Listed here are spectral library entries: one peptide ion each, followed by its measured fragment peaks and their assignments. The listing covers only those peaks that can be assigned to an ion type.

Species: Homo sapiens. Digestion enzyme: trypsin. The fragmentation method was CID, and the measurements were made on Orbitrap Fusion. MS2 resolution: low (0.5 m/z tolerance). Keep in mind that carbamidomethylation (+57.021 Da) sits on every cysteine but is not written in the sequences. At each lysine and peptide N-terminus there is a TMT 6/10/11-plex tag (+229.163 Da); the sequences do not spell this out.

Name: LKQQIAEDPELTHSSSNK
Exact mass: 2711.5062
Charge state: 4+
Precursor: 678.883
376.30 / 9 "y1"; 444.71 / 9 "y6(2+)"; 560.26 / 14 "y3-NH3"; 561.26 / 5 "y3-NH3+i"; 635.55 / 10 "b7(2+)";
664.57 / 52 "y4"; 693.05 / 100 "b8(2+)"; 751.41 / 21 "y5"; 752.36 / 10 "y5+i"; 790.96 / 9 "y17(3+)";
806.06 / 36 "b10(2+)"; 822.50 / 6 "y13(2+)"; 862.81 / 13 "b11(2+)"; 888.61 / 10 "y6"; 889.51 / 5 "y6+i";
913.22 / 15 "b12(2+)"
Match confidence: 99%

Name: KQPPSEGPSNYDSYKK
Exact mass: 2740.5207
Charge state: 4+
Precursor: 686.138
358.34 / 25 "b2(2+) or y1-H2O"; 376.29 / 9 "y1"; 492.43 / 100 "y4(2+)"; 549.93 / 10 "y5(2+)"; 563.37 / 16 "b6(2+)";
587.42 / 9 "b1"; 640.75 / 9 "b8(2+)"; 715.51 / 14 "b2"; 741.03 / 6 "b10(2+)"; 780.66 / 15 "y9(2+)";
789.75 / 22 "b15(3+)"; 809.11 / 31 "y10(2+)"; 822.60 / 10 "b11(2+)"; 880.13 / 68 "b12(2+)"; 917.05 / 7 "y12(2+)";
966.00 / 8 "y13(2+)"; 1014.24 / 24 "y14(2+)"; 1098.69 / 6 "y5"
Match confidence: 99%